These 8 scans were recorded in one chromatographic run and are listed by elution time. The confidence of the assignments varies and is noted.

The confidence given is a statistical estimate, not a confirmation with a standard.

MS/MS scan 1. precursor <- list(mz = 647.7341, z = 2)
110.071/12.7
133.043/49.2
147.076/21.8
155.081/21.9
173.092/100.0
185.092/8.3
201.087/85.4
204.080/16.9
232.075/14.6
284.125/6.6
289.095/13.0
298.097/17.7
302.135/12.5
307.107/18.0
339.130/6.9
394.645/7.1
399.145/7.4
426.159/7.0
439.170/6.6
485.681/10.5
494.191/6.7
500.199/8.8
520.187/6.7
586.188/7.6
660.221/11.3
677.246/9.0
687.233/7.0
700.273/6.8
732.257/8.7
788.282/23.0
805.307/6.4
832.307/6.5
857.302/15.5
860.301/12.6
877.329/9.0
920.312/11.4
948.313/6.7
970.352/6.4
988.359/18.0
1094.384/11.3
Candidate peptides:
#1 AETTC(cam)HC(cam)QC(cam)AG (confidence 0.99)
Protein's organism: Homo sapiens
Peak assignments: {"110.071": "imm(H)", "133.043": "imm(C(cam))", "147.076": "y2", "173.092": "a2", "201.087": "b2", "204.080": "C(cam)A-CO internal", "232.075": "C(cam)A internal", "284.125": "b3-H2O", "289.095": "y3-H2O", "298.097": "C(cam)H internal", "302.135": "b3", "307.107": "y3", "399.145": "TC(cam)H internal", "485.681": "b8-H2O 2+", "586.188": "C(cam)HC(cam)Q internal", "700.273": "b6", "732.257": "y6", "832.307": "a7", "860.301": "b7", "970.352": "b8-H2O", "988.359": "b8", "1094.384": "y9"}

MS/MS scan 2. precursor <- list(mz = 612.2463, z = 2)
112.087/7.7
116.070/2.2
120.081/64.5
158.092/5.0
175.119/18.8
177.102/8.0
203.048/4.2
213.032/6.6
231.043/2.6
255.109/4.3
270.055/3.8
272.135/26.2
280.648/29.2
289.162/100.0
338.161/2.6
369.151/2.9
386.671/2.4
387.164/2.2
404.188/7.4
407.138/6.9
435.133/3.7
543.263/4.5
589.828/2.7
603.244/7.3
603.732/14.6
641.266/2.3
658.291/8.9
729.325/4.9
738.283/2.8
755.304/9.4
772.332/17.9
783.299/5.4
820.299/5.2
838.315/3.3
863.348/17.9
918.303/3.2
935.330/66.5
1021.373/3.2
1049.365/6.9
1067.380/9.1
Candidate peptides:
#1 C(pyrocam)SGFNDRDNR (confidence 0.75)
Peak assignments: {"112.087": "imm(R-NH3)", "120.081": "imm(F)", "158.092": "y1-NH3", "175.119": "y1", "203.048": "a2", "213.032": "b2-H2O", "231.043": "b2", "270.055": "b3-H2O", "272.135": "y2-NH3", "289.162": "y2", "338.161": "y5 2+", "386.671": "y6-NH3 2+", "387.164": "y3-NH3", "404.188": "y3", "407.138": "a4", "435.133": "b4", "543.263": "y4-NH3", "603.244": "p-H2O 2+", "603.732": "p-NH3 2+", "658.291": "y5-NH3", "772.332": "y6-NH3", "820.299": "b7", "918.303": "b8-NH3", "935.330": "b8", "1021.373": "a9", "1049.365": "b9"}

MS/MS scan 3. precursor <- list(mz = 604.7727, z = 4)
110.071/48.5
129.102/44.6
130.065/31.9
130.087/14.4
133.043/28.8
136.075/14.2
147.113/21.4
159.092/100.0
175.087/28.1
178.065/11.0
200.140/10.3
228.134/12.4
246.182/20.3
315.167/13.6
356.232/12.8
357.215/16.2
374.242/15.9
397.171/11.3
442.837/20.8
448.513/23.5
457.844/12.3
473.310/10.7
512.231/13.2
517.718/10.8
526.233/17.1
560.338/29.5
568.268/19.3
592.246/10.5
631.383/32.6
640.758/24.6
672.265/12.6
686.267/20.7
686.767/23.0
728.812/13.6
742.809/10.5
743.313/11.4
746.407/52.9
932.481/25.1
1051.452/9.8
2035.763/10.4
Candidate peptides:
#1 KAC(cam)AHW(ox)SGHC(cam)C(cam)LWDASVQVK (confidence 0.70)
Peak assignments: {"110.071": "imm(H)", "129.102": "y1-H2O", "130.087": "y1-NH3", "133.043": "imm(C(cam))", "147.113": "y1", "159.092": "imm(W)", "200.140": "b2", "228.134": "VQ internal", "246.182": "y2", "315.167": "SVQ internal", "356.232": "y3-H2O", "357.215": "y3-NH3", "374.242": "y3", "457.844": "b11 3+", "473.310": "y4", "517.718": "b9-NH3 2+", "526.233": "b9 2+", "560.338": "y5", "568.268": "b5", "631.383": "y6", "686.267": "b11 2+", "686.767": "b11 2+ 13C", "742.809": "b12 2+", "743.313": "b12 2+ 13C", "746.407": "y7", "932.481": "y8", "1051.452": "b9"}

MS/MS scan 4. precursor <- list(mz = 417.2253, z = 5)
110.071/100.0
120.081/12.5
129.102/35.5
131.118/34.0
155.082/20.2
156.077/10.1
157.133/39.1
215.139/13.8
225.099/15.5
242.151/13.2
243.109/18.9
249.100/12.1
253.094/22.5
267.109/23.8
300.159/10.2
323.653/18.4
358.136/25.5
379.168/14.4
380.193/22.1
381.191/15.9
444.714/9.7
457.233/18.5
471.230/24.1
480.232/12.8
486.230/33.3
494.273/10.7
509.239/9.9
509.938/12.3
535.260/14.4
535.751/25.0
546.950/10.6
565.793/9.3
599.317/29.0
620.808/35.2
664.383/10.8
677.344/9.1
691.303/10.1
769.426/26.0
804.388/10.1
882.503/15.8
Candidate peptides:
#1 LQAIEHELHELGLLKDHS (confidence 0.90)
Protein's organism: Homo sapiens
Peak assignments: {"110.071": "imm(H)", "225.099": "y2-H2O", "242.151": "b2", "243.109": "y2", "249.100": "EH-H2O internal", "253.094": "DH internal", "267.109": "EH internal", "300.159": "y5 2+", "358.136": "y3", "380.193": "IEH internal", "381.191": "KDH internal", "486.230": "y4", "494.273": "LKDH internal", "509.239": "IEHE internal", "509.938": "y13 3+", "565.793": "y10-H2O 2+", "599.317": "y5", "677.344": "b12-NH3 2+", "769.426": "y7", "804.388": "b7-NH3", "882.503": "y8"}

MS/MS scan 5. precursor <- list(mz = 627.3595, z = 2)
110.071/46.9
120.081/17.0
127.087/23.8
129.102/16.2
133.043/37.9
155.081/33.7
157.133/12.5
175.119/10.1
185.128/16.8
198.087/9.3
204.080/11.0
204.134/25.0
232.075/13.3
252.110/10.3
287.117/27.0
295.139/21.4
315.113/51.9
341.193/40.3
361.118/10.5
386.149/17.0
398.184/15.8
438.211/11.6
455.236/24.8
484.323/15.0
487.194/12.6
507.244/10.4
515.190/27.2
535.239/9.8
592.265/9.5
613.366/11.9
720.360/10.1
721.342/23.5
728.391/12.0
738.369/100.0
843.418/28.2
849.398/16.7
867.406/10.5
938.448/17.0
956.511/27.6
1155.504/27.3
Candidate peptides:
#1 LAILDDEPVIR (confidence 0.99)
Protein's organism: Homo sapiens
Peak assignments: {"157.133": "a2", "175.119": "y1", "185.128": "b2", "484.323": "y4", "613.366": "y5", "728.391": "y6", "843.418": "y7", "956.511": "y8"}

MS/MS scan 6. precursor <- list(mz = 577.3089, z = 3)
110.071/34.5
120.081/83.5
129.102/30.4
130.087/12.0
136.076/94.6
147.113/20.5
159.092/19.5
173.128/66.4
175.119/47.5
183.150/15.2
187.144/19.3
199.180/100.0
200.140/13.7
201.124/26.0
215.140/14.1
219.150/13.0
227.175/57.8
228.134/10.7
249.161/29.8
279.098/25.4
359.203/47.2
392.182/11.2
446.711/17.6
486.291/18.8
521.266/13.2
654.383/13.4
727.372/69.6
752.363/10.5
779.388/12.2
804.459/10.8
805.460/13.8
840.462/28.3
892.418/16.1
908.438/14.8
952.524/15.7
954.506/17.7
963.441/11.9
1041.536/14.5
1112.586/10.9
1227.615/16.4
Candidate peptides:
#1 LLIYDASNLET(-h2o)GVPSR (confidence 0.55)
#2 LLIYDASNLE(-h2o)TGVPSR (confidence 0.30)
Localization is not certain.
Protein's organism: Homo sapiens
Peak assignments, assuming the first: {"136.076": "imm(Y)", "175.119": "y1", "199.180": "a2", "200.140": "NL-CO internal", "227.175": "b2", "228.134": "NL internal", "279.098": "YD internal", "359.203": "y3", "392.182": "IYD internal", "521.266": "y10 2+", "727.372": "y7", "752.363": "y14 2+", "840.462": "y8", "954.506": "y9", "1041.536": "y10", "1112.586": "y11", "1227.615": "y12"}

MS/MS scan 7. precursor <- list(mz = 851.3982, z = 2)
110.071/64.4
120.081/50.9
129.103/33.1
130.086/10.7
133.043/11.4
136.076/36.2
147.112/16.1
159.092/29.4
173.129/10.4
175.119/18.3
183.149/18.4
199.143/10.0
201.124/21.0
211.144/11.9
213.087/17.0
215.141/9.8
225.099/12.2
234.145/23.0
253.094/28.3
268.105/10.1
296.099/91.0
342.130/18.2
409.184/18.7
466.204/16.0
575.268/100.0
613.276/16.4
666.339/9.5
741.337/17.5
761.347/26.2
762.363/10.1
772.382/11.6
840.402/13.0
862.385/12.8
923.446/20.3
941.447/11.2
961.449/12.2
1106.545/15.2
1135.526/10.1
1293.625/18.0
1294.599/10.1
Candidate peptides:
#1 (carb)-DHLGFQVTWPDESK (confidence 0.85)
Protein's organism: Homo sapiens
Peak assignments: {"110.071": "imm(H)", "120.081": "imm(F)", "129.103": "y1-H2O", "130.086": "y1-NH3", "147.112": "y1", "159.092": "imm(W)", "173.129": "VT-CO internal", "201.124": "VT internal", "213.087": "PD internal", "234.145": "y2", "268.105": "a2", "296.099": "b2", "342.130": "PDE internal", "409.184": "b3", "466.204": "b4", "575.268": "y5", "613.276": "b5", "741.337": "b6", "761.347": "y6", "772.382": "y13 2+", "840.402": "b7", "862.385": "y7", "923.446": "b8-H2O", "941.447": "b8", "1293.625": "y11"}

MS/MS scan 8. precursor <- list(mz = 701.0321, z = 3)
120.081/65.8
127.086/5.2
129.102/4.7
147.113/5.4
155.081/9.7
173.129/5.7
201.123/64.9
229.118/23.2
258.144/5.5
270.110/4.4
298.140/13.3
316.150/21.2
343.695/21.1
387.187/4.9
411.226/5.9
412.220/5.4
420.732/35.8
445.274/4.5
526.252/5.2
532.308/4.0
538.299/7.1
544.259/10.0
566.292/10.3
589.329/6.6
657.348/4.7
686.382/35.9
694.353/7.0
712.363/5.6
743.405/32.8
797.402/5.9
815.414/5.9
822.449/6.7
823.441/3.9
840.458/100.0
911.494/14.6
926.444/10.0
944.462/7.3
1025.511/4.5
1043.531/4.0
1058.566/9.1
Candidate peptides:
#1 N(deam)LSLDIGTEVFAPGPGSGIQK (confidence 0.99)
Protein's organism: Homo sapiens
Peak assignments: {"120.081": "imm(F)", "127.086": "PG-CO internal", "129.102": "y1-H2O", "147.113": "y1", "155.081": "PG internal", "201.123": "a2", "229.118": "b2", "258.144": "y2-NH3", "298.140": "b3-H2O", "316.150": "b3", "343.695": "y7 2+", "387.187": "DIGT internal", "411.226": "b4-H2O", "412.220": "y9-NH3 2+", "420.732": "y9 2+", "445.274": "y4", "526.252": "b5-H2O", "532.308": "y5", "544.259": "b5", "589.329": "y6", "657.348": "b6", "686.382": "y7", "743.405": "y8", "797.402": "b8-H2O", "815.414": "b8", "822.449": "y9-H2O", "840.458": "y9", "911.494": "y10", "926.444": "b9-H2O", "944.462": "b9", "1025.511": "b10-H2O", "1043.531": "b10", "1058.566": "y11"}

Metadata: The sample was taken from Homo sapiens. Peptides were produced with trypsin as the protease. The peptide ions were fragmented by HCD.